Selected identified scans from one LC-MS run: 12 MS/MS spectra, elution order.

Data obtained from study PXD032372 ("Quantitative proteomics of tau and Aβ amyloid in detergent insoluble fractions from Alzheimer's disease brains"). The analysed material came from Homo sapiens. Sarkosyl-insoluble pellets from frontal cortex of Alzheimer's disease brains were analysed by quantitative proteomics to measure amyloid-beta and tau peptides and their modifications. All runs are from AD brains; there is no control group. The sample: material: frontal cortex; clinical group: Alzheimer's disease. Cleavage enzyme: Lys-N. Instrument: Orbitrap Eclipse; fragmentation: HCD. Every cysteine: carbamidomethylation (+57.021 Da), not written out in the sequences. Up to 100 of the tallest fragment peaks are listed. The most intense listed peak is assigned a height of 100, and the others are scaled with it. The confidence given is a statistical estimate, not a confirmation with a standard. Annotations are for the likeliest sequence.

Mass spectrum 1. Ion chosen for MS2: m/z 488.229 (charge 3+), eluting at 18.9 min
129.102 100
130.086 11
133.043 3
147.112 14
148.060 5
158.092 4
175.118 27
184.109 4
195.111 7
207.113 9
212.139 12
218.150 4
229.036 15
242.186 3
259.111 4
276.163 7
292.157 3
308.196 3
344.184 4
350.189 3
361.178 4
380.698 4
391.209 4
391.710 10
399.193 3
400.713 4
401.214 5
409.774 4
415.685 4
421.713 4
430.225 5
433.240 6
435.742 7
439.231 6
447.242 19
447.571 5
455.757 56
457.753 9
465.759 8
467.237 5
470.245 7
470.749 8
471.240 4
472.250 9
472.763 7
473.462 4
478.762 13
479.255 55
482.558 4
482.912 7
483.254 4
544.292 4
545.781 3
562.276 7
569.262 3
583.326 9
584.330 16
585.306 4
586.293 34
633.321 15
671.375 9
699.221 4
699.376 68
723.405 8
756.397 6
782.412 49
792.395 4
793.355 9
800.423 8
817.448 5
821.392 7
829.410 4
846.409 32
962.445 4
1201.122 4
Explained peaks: 147.112 -> y1 +K | 218.150 -> y2 +A | 433.240 -> y4 +NT | 562.276 -> y5 +E | 633.321 -> y6 +A | 793.355 -> y7 +C | 242.186 -> b2 +KI | 292.157 -> b5 2+ +HM(ox)G | 415.685 -> b7 2+ +SC | 129.102 -> y1-H2O | 130.086 -> y1-NH3 | 482.558 -> parent-NH3 3+ | 133.043 -> immonium C(cam)
Likeliest peptide: KIHM(ox)GSCAENTAK (0.90)
Molecular formula: C58H99N19O21S2; Explained intensity: 22%; Bonds covered: 8 of 12; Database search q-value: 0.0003; Source protein: Acetyl-CoA acetyltransferase, mitochondrial (ACAT1, P24752); Position in protein: 190-202

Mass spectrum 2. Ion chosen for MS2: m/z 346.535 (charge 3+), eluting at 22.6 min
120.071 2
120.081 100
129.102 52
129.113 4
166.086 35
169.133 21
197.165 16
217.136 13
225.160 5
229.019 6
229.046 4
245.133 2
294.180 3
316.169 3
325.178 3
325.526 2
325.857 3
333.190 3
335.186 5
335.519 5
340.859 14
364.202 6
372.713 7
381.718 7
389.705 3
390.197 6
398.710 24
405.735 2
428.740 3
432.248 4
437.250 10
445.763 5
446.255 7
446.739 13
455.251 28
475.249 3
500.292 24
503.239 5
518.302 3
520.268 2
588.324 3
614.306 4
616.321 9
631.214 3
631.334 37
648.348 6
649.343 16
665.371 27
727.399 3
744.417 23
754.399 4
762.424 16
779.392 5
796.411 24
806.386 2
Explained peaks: 166.086 -> y1 +F | 294.180 -> y2 +K | 665.371 -> y6 | 333.190 -> y6 2+ | 796.411 -> y7 +M | 398.710 -> y7 2+ | 455.251 -> y8 2+ +L | 744.417 -> b7 | 372.713 -> b7 2+ | 648.348 -> y6-NH3 | 779.392 -> y7-NH3 | 389.705 -> y7-H2O 2+ | 390.197 -> y7-NH3 2+ | 446.739 -> y8-NH3 2+ | 225.160 -> b2-NH3 | 364.202 -> b7-NH3 2+ | 340.859 -> parent-NH3 3+ | 217.136 -> internal LM-CO | 245.133 -> internal LM | 120.081 -> immonium F | 129.113 -> immonium R
Likeliest peptide: KLMGRGTKF (0.99)
Molecular formula: C46H80N14O11S; Explained intensity: 54%; Bonds covered: 5 of 8; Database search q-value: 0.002; Source protein: Myelin proteolipid protein (PLP1, P60201); Position in protein: 269-277

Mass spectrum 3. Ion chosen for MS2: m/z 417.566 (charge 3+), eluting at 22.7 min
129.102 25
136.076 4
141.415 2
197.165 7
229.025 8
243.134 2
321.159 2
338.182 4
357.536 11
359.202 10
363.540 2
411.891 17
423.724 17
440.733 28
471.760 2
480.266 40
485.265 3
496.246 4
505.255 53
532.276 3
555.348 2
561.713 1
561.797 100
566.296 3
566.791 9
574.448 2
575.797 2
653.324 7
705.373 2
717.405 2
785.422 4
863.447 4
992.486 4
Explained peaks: 338.182 -> y2 +RY | 566.296 -> y4 +VE | 653.324 -> y5 +S | 440.733 -> y7 2+ +AR | 505.255 -> y8 2+ +E | 561.797 -> y9 2+ +I | 992.486 -> y8-NH3 | 496.246 -> y8-H2O 2+ | 411.891 -> parent-NH3 3+ | 243.134 -> internal IE | 136.076 -> immonium Y
Likeliest peptide: KIEARSVERY (0.99)
Molecular formula: C54H91N17O17; Explained intensity: 58%; Bonds covered: 6 of 9; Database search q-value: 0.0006; Source protein: Unconventional myosin-Va (MYO5A, Q9Y4I1); Position in protein: 909-918

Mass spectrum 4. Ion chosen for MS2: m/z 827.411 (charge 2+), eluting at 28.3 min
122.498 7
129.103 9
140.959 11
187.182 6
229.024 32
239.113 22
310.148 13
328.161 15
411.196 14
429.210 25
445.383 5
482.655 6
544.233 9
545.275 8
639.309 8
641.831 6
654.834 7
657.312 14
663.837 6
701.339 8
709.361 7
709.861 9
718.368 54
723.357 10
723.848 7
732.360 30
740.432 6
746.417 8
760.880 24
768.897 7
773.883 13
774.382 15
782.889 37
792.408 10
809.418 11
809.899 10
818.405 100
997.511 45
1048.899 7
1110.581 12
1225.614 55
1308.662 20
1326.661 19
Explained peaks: 328.161 -> y3 +HTA | 429.210 -> y4 +T | 544.233 -> y5 +D | 657.312 -> y6 +I | 997.511 -> b9 | 1110.581 -> b10 +I | 1225.614 -> b11 +D | 1326.661 -> b12 +T | 663.837 -> b12 2+ | 732.360 -> b13 2+ +H | 782.889 -> b14 2+ +T | 310.148 -> y3-H2O | 411.196 -> y4-H2O | 639.309 -> y6-H2O | 1308.662 -> b12-H2O | 654.834 -> b12-H2O 2+ | 723.357 -> b13-H2O 2+ | 723.848 -> b13-NH3 2+ | 773.883 -> b14-H2O 2+ | 774.382 -> b14-NH3 2+ | 818.405 -> parent-H2O 2+ | 239.113 -> internal TH
Likeliest peptide: KGERQSPVDIDTHTA (0.90)
Molecular formula: C68H112N22O26; Explained intensity: 67%; Bonds covered: 6 of 14; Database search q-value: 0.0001; Source protein: Carbonic anhydrase 2 (CA2, P00918); Position in protein: 24-38

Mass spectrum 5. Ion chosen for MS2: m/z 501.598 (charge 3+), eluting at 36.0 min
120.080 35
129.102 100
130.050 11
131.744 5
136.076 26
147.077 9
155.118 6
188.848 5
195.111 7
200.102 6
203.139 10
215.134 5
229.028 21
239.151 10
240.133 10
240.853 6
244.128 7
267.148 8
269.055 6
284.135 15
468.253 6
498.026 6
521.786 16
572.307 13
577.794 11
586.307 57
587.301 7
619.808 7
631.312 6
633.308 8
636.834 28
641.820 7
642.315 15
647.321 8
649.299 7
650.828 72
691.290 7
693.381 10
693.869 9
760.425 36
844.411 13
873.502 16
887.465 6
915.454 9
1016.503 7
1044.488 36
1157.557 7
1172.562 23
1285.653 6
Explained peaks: 203.139 -> y2 +LA | 521.786 -> b9 2+ | 586.307 -> b10 2+ +E | 650.828 -> b11 2+ +E | 1157.557 -> y10-H2O | 239.151 -> b2-H2O | 240.133 -> b2-NH3 | 120.080 -> b2-H2O 2+ | 577.794 -> b10-NH3 2+ | 641.820 -> b11-H2O 2+ | 642.315 -> b11-NH3 2+
Likeliest peptide: KQAETSRLQEELA (0.90)
Molecular formula: C62H107N19O24; Explained intensity: 33%; Bonds covered: 3 of 12; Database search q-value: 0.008; Source protein: GRIP1-associated protein 1 (GRIPAP1, Q4V328); Position in protein: 217-229

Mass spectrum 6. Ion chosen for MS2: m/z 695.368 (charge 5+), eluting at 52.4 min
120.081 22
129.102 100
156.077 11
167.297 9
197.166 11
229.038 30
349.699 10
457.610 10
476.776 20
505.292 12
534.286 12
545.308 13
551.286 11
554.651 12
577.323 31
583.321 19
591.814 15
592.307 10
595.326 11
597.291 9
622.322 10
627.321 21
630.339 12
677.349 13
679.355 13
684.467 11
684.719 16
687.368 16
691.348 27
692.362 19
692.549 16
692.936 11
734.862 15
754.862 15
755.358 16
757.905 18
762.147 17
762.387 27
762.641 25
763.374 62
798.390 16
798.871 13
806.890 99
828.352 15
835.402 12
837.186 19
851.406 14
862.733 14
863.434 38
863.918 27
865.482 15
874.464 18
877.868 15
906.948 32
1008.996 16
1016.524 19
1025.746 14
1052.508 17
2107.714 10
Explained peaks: 476.776 -> y8 2+ | 534.286 -> y9 2+ +D | 627.321 -> y11 2+ +AD | 691.348 -> y12 2+ +Q | 734.862 -> y13 2+ +S | 763.374 -> y14 2+ +G | 806.890 -> y15 2+ +S | 863.434 -> y16 2+ +L | 906.948 -> y17 2+ +S | 1008.996 -> y19 2+ +GF | 1052.508 -> y20 2+ +S | 505.292 -> b14 3+ | 583.321 -> b16 3+ +FS | 754.862 -> y14-NH3 2+ | 865.482 -> b16-H2O 2+ | 120.081 -> immonium F | 755.358 -> y14-NH3 2+ 13C
Likeliest peptide: KISVPPVRNLHQSGFSLSGSQADDHIARRTAQ (0.90)
Molecular formula: C148H242N50O47; Explained intensity: 39%; Bonds covered: 12 of 31; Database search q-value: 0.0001; Source protein: Dihydropyrimidinase-related protein 4 (DPYSL4, O14531); Position in protein: 525-556

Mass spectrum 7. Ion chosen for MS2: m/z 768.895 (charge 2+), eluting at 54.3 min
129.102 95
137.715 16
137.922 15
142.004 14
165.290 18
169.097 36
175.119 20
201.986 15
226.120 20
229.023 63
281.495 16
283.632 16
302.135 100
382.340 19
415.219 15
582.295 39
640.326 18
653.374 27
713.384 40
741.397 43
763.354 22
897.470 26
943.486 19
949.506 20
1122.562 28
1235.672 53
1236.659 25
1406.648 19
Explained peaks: 302.135 -> y3 +PAD | 415.219 -> y4 +L | 640.326 -> y6 +PQ | 713.384 -> b6 | 897.470 -> b8 +PS | 1235.672 -> b11 +PQL
Likeliest peptide: KQVVEEPSPQLPAD (0.90)
Molecular formula: C67H109N17O24; Explained intensity: 29%; Bonds covered: 4 of 13; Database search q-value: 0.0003

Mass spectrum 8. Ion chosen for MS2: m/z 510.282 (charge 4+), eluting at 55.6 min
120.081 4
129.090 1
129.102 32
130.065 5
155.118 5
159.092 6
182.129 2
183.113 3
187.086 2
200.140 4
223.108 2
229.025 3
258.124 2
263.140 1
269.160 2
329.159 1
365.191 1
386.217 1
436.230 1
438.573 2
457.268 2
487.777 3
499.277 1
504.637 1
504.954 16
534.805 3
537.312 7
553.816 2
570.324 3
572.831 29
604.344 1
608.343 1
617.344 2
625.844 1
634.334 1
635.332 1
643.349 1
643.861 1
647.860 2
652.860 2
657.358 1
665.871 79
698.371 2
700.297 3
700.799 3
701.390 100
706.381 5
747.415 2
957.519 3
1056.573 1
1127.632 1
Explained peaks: 269.160 -> y2 +HL | 553.816 -> y10 2+ | 604.344 -> y11 2+ +T | 647.860 -> y12 2+ +S | 698.371 -> y13 2+ +T | 457.268 -> b4 | 643.349 -> b5 +W | 120.081 -> b2-H2O 2+ | 159.092 -> immonium W
Likeliest peptide: KQSIWTSTISSHLATKHL (0.90)
Molecular formula: C91H148N26O27; Explained intensity: 6%; Bonds covered: 6 of 17; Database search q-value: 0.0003; Source protein: Dihydropteridine reductase (QDPR, P09417); Position in protein: 109-126

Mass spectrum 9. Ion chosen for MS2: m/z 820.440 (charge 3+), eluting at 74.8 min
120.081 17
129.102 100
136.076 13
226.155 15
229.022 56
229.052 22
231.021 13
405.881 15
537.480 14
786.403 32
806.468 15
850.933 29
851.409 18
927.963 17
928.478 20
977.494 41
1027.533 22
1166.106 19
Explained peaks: 1166.106 -> y21 2+ | 226.155 -> b2 +KP | 786.403 -> b14 2+ | 850.933 -> b15 2+ +E | 927.963 -> b17 2+ +PG | 977.494 -> b18 2+ +V | 120.081 -> immonium F
Likeliest peptide: KPIERVLSSTSEEDEPGVVKFL (0.90)
Molecular formula: C109H179N27O37; Explained intensity: 36%; Bonds covered: 6 of 21; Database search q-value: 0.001; Source protein: Nuclear receptor coactivator 7 (NCOA7, Q8NI08); Position in protein: 201-222

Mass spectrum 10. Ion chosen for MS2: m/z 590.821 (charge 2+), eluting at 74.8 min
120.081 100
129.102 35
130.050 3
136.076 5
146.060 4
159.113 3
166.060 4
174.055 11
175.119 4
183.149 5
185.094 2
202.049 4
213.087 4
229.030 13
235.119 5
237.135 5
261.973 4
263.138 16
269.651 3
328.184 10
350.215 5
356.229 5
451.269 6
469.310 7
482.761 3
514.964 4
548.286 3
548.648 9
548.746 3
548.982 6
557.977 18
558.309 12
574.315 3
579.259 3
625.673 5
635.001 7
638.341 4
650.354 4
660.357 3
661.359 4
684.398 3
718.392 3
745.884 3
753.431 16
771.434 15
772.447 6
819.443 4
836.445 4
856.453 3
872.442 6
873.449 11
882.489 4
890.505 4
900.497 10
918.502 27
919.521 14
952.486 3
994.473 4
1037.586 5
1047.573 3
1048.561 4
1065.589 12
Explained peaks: 263.138 -> y2 +FP | 356.229 -> b3 +KQV | 469.310 -> b4 +I | 684.398 -> b7 +GTG | 771.434 -> b8 +S | 918.502 -> b9 +F | 753.431 -> b8-H2O | 900.497 -> b9-H2O | 890.505 -> a9 | 120.081 -> immonium F
Likeliest peptide: KQVIGTGSFFP (0.99)
Molecular formula: C56H85N13O15; Explained intensity: 39%; Bonds covered: 5 of 10; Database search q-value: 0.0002; Source protein: Four and a half LIM domains protein 1 (FHL1, Q13642); Position in protein: 133-143

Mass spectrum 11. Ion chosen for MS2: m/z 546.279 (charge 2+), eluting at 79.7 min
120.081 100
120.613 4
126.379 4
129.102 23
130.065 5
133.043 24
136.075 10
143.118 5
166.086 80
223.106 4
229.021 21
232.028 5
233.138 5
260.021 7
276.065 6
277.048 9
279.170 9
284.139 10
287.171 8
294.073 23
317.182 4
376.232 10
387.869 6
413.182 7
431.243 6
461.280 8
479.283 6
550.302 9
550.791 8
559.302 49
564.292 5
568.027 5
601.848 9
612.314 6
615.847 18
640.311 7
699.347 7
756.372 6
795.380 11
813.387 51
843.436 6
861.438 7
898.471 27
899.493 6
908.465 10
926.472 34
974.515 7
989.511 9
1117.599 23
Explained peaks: 166.086 -> y1 +F | 279.170 -> y2 +L | 287.171 -> b3 +KGT | 699.347 -> b6 +PWE | 756.372 -> b7 +G | 813.387 -> b8 +G | 926.472 -> b9 +L | 795.380 -> b8-H2O | 908.465 -> b9-H2O | 898.471 -> a9 | 284.139 -> internal PW | 413.182 -> internal PWE | 640.311 -> internal PWEGGL | 120.081 -> immonium F
Likeliest peptide: KGTPWEGGLF (0.99)
Molecular formula: C52H74N12O14; Explained intensity: 50%; Bonds covered: 5 of 9; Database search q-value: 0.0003; Source protein: SUMO-conjugating enzyme UBC9 (UBE2I, P63279); Position in protein: 49-58

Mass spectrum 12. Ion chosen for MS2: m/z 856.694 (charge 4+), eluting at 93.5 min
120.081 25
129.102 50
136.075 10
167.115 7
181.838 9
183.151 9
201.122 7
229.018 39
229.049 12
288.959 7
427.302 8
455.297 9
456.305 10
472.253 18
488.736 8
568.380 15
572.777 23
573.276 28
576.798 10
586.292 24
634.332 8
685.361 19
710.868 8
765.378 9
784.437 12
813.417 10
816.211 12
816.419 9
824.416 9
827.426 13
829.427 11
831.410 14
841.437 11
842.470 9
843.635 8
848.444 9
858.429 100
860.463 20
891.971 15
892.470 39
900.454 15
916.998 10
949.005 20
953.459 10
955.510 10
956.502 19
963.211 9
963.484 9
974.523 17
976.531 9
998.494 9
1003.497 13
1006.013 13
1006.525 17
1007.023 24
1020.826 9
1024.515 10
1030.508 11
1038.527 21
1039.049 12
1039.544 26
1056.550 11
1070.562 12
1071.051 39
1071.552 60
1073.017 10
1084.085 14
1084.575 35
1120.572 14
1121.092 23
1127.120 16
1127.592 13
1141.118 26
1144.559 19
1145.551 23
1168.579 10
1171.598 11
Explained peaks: 472.253 -> y4 | 586.292 -> y5 +N | 685.361 -> y6 +V | 813.417 -> y7 +Q | 900.454 -> y8 +S | 1144.559 -> y10 +PM(ox) | 572.777 -> y10 2+ | 891.971 -> y16 2+ | 1006.013 -> y18 2+ +DI | 1070.562 -> y19 2+ +E | 455.297 -> b5 | 568.380 -> b6 +I | 955.510 -> b10 | 1084.575 -> b11 +E | 892.470 -> b18 2+ | 1084.085 -> b21 2+ +RLN | 1168.579 -> b12-NH3 | 634.332 -> b13-NH3 2+ | 427.302 -> a5 | 573.276 -> y10 2+ 13C
Likeliest peptide: KGVGIISEGNETVEDIAARLNIPM(ox)SQVNPREA (0.90)
Molecular formula: C144H243N43O51S; Explained intensity: 26%; Bonds covered: 15 of 31; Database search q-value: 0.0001; Source protein: Sodium/potassium-transporting ATPase subunit alpha-2 (ATP1A2, P50993); Position in protein: 626-657